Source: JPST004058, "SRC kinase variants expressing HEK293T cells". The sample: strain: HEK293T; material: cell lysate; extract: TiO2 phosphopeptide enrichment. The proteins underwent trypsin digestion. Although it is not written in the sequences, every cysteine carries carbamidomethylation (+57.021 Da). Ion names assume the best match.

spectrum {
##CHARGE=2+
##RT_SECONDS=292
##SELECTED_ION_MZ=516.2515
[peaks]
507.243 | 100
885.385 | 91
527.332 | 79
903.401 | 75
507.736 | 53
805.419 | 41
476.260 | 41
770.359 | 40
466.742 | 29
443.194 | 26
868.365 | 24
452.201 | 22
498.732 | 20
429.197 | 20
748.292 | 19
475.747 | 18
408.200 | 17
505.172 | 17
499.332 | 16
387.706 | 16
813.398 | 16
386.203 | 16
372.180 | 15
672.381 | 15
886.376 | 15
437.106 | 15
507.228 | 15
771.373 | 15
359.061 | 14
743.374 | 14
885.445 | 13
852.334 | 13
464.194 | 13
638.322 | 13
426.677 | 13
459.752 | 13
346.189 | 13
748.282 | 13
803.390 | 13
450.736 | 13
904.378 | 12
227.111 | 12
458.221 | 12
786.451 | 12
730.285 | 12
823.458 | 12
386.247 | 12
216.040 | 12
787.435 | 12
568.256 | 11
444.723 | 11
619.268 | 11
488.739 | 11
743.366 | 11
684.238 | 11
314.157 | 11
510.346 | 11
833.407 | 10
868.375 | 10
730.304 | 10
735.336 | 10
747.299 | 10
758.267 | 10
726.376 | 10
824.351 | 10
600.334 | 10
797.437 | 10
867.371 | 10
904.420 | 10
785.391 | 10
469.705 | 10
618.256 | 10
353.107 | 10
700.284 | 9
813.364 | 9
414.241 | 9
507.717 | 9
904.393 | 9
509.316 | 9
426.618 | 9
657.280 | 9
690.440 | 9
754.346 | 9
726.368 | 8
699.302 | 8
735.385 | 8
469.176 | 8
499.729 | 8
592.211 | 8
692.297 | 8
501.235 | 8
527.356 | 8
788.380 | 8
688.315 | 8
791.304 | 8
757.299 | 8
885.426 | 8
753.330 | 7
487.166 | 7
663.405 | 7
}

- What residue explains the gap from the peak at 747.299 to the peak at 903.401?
  The peaks are 156.102 apart, matching arginine (R) with residue mass 156.101.

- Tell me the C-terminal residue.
  Lysine, K.

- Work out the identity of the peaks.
  y3+ +Y[Phospho]DK 505.17
y4+ +L 618.26
y5+ +E 747.30
y6+ +R 903.40
y6++ 452.20
b3+ +KRE 414.24
b4+ +L 527.33
b5+ +Y[Phospho] 770.36
b6+ +D 885.39
b6++ 443.19
y3-H2O+ 487.17
y6-NH3+ 886.38
b4-H2O+ 509.32
b5-NH3+ 753.33
b6-H2O+ 867.37
b6-NH3+ 868.37
a3+ 386.25
p-H2O++ 507.24
p-NH3++ 507.74
b6-H2O+ isotope 868.38

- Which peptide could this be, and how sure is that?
  KRELY[Phospho]DK
Assignment confidence: near certain